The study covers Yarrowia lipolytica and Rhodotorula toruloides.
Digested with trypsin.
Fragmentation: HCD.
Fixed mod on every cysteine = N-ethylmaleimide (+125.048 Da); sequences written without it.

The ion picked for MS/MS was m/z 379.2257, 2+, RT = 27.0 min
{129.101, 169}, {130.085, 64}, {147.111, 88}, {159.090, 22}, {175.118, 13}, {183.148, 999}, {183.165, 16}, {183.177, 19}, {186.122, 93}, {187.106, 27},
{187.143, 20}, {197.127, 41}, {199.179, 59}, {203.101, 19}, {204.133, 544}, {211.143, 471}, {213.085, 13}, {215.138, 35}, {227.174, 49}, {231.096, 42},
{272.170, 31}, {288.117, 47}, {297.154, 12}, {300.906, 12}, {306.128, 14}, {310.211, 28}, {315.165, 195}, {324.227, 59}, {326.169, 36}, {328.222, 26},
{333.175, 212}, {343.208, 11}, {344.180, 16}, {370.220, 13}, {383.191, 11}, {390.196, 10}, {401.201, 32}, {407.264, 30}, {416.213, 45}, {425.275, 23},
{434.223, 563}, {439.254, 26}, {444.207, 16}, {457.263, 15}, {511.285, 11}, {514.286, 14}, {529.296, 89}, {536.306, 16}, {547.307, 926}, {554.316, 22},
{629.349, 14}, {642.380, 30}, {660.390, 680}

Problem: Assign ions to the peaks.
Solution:
- y1, 147.11
- y2, 204.13
- y3, 333.18
- y4, 434.22
- y5, 547.31
- y6, 660.39
- b2, 211.14
- b3, 324.23
- b4, 425.28
- b5, 554.32
- y1-H2O, 129.10
- y1-NH3, 130.09
- y2-H2O, 186.12
- y2-NH3, 187.11
- y3-H2O, 315.17
- y4-H2O, 416.21
- y5-H2O, 529.30
- y6-H2O, 642.38
- b4-H2O, 407.26
- b5-H2O, 536.31
- a2, 183.15
- parent-H2O++, 370.22
- IT-CO internal, 187.14
- IT-H2O internal, 197.13
- LI-CO internal, 199.18
- TE-CO internal, 203.10
- TE-H2O internal, 213.09
- IT internal, 215.14
- LI internal, 227.17
- TE internal, 231.10
- TEG internal, 288.12
- LIT-H2O internal, 310.21
- ITE-H2O internal, 326.17
- LIT internal, 328.22
- ITE internal, 344.18
- ITEG internal, 401.20
- LITE internal, 457.26

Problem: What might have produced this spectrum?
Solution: PLITEGK, probability 99%

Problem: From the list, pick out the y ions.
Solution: y1, y2, y3, y4, y5 and y6.

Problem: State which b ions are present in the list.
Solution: b2, b3, b4 and b5.

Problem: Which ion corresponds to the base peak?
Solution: The peak at m/z 183.148 is the ion a2, which here means the first 2 residues (PL), charge 1+, minus CO.